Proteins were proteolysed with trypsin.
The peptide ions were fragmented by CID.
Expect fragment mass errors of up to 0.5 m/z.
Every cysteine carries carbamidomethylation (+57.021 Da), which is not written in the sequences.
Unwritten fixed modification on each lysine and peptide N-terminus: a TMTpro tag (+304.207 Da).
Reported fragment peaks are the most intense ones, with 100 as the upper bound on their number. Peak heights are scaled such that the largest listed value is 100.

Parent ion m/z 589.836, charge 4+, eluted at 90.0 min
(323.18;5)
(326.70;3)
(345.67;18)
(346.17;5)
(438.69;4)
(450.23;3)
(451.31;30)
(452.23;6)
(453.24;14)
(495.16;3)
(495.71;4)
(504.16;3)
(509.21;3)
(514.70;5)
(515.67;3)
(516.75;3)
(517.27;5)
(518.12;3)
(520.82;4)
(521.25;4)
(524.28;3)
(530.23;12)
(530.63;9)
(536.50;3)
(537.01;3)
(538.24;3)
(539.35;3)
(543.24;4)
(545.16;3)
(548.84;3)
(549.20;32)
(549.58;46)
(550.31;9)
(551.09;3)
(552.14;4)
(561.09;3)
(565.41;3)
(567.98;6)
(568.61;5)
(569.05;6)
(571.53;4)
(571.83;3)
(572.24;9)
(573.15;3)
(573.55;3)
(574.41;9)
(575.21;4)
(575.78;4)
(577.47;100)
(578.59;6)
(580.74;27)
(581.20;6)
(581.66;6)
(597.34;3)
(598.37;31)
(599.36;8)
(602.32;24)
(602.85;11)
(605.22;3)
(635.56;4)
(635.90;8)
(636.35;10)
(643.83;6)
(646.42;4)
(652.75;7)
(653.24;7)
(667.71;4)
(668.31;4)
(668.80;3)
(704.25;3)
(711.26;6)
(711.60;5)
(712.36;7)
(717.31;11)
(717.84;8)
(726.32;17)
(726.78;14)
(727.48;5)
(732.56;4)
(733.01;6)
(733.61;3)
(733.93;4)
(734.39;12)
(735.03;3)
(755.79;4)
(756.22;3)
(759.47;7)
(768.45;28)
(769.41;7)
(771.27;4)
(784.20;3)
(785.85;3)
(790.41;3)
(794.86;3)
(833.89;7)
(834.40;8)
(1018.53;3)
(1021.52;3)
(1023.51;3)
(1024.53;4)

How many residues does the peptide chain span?
It contains 15 residues.

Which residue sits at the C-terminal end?
Lysine, K.

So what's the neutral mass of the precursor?
Taking the proton mass 1.00728 off the m/z and then multiplying by 4 gives 2355.315 Da.

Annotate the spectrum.
m/z 345.67: b3(2+)
m/z 451.31: y1
m/z 452.23: y1 iso1
m/z 453.24: y5(2+)
m/z 530.63: b11(3+)
m/z 549.58: b12(3+)
m/z 577.47: y7(2+)
m/z 598.37: y2
m/z 599.36: y2 iso1
m/z 602.32: b8(2+)
m/z 636.35: b14(3+)
m/z 717.31: b10-18(2+)
m/z 726.32: b10(2+)
m/z 768.45: y4
m/z 769.41: y4 iso1

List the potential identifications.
{"RNDSVIVDTFHGLFK": 0.99}

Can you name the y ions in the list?
y1, y2, y4, y5 and y7.

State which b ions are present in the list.
b3, b8, b10, b11, b12 and b14.

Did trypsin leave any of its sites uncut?
No cut occurred after R1, so the count is 1.